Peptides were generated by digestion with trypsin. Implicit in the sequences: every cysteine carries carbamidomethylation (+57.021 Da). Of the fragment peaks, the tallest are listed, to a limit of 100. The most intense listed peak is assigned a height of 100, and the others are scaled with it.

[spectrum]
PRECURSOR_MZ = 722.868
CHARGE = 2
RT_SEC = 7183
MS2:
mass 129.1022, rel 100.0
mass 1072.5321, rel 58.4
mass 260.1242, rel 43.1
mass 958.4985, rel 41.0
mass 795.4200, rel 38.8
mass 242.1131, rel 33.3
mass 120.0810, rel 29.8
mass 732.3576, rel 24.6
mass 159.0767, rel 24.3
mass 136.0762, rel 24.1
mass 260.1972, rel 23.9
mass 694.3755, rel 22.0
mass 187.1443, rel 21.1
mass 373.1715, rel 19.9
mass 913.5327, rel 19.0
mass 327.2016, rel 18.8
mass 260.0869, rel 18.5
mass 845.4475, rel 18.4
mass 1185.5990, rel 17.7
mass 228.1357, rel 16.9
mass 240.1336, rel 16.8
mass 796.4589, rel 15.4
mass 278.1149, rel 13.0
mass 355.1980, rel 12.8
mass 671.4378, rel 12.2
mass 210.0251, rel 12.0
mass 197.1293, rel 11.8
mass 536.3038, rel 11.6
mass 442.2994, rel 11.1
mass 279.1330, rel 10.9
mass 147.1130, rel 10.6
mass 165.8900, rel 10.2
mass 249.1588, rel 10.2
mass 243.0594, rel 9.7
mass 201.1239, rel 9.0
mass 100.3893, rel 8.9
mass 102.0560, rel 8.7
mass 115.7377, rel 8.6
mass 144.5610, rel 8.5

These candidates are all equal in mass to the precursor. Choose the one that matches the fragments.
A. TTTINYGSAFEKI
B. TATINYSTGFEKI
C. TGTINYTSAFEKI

Best fit: C
Matches (b and y ions) = 3 for A, 3 for B and 9 for C.

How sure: 99%
Fragment annotation:
| m/z | ion |
|---|---|
| 260.1972 | y2 |
| 536.3038 | y4 |
| 694.3755 | y6 |
| 795.4200 | y7 |
| 958.4985 | y8 |
| 1072.5321 | y9 |
| 1185.5990 | y10 |
| 159.0767 | b2 |
| 260.1242 | b3 |
| 242.1131 | b3-H2O |
| 355.1980 | b4-H2O |
| 228.1357 | int IN |
| 278.1149 | int NY |
| 102.0560 | immonium E |
| 120.0810 | immonium F |
| 136.0762 | immonium Y |